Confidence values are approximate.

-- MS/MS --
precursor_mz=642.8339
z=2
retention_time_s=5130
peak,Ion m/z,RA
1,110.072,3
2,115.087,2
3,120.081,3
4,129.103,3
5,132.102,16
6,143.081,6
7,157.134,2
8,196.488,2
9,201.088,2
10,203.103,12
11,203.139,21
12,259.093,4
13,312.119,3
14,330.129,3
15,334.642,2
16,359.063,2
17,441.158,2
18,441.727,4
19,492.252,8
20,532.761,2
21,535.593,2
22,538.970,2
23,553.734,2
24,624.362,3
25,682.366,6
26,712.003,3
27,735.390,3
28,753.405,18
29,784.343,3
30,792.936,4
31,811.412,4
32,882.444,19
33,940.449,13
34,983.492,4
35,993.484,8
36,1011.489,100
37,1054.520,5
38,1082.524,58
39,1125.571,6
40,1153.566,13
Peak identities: int AA-CO at 115.087; y1 at 132.102; int AA at 143.081; int EA at 201.088; y2 at 203.139; int EE at 259.093; int EEA-H2O at 312.119; int EEA at 330.129; b7 2+ at 441.727; b9-H2O 2+ at 532.761; b5 at 624.362; int PRWLE at 682.366; b6-H2O at 735.390; b6 at 753.405; int PRWLEE at 811.412; b7 at 882.444; a8 at 983.492; b8-H2O at 993.484; b8 at 1011.489; b9 at 1082.524; a10 at 1125.571; b10 at 1153.566
Proposed peptide: APRWLEEEAAL - 99%
Formula: C58H89N15O18 | Calculated mass: 1283.6510 Da | Precursor error: +1.7 ppm | Explained intensity: 80% | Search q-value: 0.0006 | From protein: Protein mono-ADP-ribosyltransferase PARP10 (PARP10, Q53GL7) | Observed mass: 1283.653 Da | Stretches of unproven order: A1-L5

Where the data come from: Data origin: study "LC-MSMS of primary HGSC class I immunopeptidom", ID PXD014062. Species sampled: Homo sapiens. Recorded for this sample: material: ovarian tumor tissue; clinical group: high-grade serous ovarian carcinoma; extract: MHC class I immunoprecipitated peptides (W6/32). Peptides analyzed as is, no protease digest. MS used: Q Exactive HF.